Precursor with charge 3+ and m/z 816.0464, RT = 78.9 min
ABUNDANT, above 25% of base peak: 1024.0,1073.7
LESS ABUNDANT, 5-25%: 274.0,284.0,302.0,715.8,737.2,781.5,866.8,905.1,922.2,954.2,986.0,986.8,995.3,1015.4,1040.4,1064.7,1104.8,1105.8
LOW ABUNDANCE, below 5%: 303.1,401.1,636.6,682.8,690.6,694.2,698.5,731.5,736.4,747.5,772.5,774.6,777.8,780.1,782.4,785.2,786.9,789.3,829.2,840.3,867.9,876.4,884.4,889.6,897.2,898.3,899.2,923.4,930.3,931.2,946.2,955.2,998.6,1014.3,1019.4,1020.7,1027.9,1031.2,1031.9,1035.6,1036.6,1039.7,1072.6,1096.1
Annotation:
302.0  b2
401.1  b3
737.2  b20+++
789.3  y7
866.8  y16++
986.0  y18-H2O++
1024.0  y19++
1040.4  b19++
1104.8  b20++
Assignment: DWVGEQGAGHYVKMVHNGIEYG (0.99)
PTMs: none | Elemental formula: C109H156N30O33S | Calculated mass: 2445.1172 Da | Share of listed intensity explained: 40% | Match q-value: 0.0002 | Protein match: 6-phosphogluconate dehydrogenase, decarboxylating (SPBC660.16, P78812) | Residues: 175-196 | Taxon: Schizosaccharomyces pombe | Precursor neutral mass: 2445.117 Da | Residues whose order the peaks leave open: D1-W2, G4-Q6, G7-V15, H16-I19, Y21-G22

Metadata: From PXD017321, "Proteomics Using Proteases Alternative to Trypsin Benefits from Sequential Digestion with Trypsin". Sampled organism(s): Schizosaccharomyces pombe OY26. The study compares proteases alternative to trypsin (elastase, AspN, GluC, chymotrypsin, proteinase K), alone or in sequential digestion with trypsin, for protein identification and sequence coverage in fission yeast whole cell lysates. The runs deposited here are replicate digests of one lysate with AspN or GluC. Conditions of this sample: strain: oy26; material: whole cell lysate; extract: in-gel digest with AspN. The sample was digested using Asp-N. Fragmentation by CID; spectra measured on LTQ Orbitrap Elite. Expect fragment mass errors of up to 0.5 m/z.